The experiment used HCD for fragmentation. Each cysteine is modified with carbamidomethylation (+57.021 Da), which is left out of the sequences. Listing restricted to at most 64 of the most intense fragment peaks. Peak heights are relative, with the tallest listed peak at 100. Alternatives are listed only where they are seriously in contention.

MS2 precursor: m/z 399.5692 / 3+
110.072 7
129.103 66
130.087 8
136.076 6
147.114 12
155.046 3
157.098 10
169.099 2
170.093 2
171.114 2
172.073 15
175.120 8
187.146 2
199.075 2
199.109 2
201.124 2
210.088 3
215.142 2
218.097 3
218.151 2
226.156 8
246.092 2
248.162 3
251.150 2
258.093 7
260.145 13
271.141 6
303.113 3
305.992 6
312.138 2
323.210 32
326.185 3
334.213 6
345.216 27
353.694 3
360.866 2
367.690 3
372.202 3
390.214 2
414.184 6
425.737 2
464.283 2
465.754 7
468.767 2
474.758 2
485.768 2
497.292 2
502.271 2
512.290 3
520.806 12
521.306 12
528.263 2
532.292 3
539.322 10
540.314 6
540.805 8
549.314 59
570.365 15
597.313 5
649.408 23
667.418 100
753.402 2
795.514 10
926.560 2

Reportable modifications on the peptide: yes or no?
Modifications to report: none.

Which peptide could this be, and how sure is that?
VGNMKPPKPTK (0.99)

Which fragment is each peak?
129.103,a2+
130.087,y1-NH3+
147.114,y1+
157.098,b2+
171.114,internal PT-CO
172.073,internal GN
199.109,internal PT
218.097,internal NM-CO
226.156,internal KP
246.092,internal NM
248.162,y2+
260.145,internal MK
271.141,b3+
303.113,internal GNM
323.210,internal KPP
334.213,y6++
345.216,y3+
353.694,b7-H2O++
512.290,y9-NH3++
520.806,y9++
521.306,y9++ isotope
540.805,y10-NH3++
549.314,y10++
570.365,y5+
649.408,y6-H2O+
667.418,y6+
795.514,y7+
926.560,y8+